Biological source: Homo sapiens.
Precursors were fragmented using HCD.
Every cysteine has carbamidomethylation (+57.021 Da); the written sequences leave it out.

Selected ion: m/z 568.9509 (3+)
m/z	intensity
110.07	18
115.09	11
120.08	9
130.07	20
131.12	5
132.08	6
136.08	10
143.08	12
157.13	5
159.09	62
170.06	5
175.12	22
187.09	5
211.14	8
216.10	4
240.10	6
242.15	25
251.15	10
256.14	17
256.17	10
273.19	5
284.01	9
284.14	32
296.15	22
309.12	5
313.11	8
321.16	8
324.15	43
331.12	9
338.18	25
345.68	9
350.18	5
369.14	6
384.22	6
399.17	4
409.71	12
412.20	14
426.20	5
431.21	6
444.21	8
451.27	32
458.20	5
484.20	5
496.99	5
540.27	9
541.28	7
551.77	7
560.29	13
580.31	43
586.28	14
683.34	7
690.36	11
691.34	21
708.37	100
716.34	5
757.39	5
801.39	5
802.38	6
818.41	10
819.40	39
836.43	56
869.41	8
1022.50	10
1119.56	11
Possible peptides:
1. AALQSDPWQQELYR: 0.99
Theoretical neutral mass: 1703.8267 Da; Mass error: +2.4 ppm; Cleavages seen: 11 of 13; Source protein: Very long-chain specific acyl-CoA dehydrogenase, mitochondrial (ACADVL, P49748); Protein positions: 619-632; Protein's organism: Homo sapiens; Observed mass: 1703.831 Da
Identified fragments:
708.37,y5
159.09,imm(W)
836.43,y6
580.31,y4
819.40,y6-NH3
284.14,int(PW)
451.27,y3
338.18,y2
242.15,int(LQ)
175.12,y1
691.34,y5-NH3
256.14,int(PW-CO)
412.20,int(PWQ)
586.28,b6
560.29,y8²⁺
409.71,y6-H2O²⁺
143.08,b2
115.09,a2
1119.56,y8
690.36,y5-H2O
136.08,imm(Y)
1022.50,y7
256.17,b3
818.41,y6-H2O
345.68,y5-H2O²⁺
331.12,int(QSD)
869.41,b8
444.21,int(LQSD)
313.11,int(QSD-H2O)
321.16,y2-NH3
683.34,b7
551.77,y8-NH3²⁺
384.22,b4
716.34,y11-H2O²⁺
216.10,int(QS)
399.17,int(DPW)